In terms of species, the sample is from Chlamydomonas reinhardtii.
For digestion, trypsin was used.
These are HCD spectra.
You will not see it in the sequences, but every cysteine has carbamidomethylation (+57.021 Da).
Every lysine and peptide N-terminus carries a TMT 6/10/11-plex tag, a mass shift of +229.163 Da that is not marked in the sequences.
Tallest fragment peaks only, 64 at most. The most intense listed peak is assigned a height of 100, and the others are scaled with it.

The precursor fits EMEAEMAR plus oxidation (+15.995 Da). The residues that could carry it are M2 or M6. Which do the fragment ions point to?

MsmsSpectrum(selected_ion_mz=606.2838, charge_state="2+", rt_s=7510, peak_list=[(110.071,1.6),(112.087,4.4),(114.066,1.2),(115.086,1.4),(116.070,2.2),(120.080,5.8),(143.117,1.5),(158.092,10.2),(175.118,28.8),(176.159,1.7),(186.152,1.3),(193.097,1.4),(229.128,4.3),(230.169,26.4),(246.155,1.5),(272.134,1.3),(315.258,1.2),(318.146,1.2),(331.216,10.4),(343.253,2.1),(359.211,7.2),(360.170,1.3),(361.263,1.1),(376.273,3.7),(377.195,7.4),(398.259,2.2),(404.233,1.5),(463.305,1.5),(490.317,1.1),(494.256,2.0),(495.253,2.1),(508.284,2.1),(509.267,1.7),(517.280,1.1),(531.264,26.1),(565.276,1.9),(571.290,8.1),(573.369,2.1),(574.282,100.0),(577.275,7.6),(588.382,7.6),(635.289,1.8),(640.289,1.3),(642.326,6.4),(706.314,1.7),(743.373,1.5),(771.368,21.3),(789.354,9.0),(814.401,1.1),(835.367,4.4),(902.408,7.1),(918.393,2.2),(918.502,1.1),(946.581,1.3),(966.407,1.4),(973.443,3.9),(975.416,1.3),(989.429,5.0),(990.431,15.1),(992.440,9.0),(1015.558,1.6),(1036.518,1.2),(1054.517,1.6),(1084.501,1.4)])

The location is M2: EM(ox)EAEMAR. Putting the modification on M2 matches y3 at 377.195, y5 at 577.275 and b5 at 835.367; putting it on M6 does not.

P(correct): 99%
Annotated peaks: y1 at 175.12, y2 at 246.16, y3 at 377.20, y5 at 577.28, b1 at 359.21, b3 at 635.29, b5 at 835.37, b6 at 966.41, y1-NH3 at 158.09, y2-NH3 at 229.13, y3-NH3 at 360.17, y7-CH4SO at 789.35, b3-CH4SO at 571.29, b4-CH4SO at 642.33, b5-CH4SO at 771.37, b6-CH4SO at 902.41, b7-CH4SO at 973.44, a1 at 331.22, precursor-CH4SO++ at 574.28, immonium R-NH3 at 112.09, tag ion at 230.17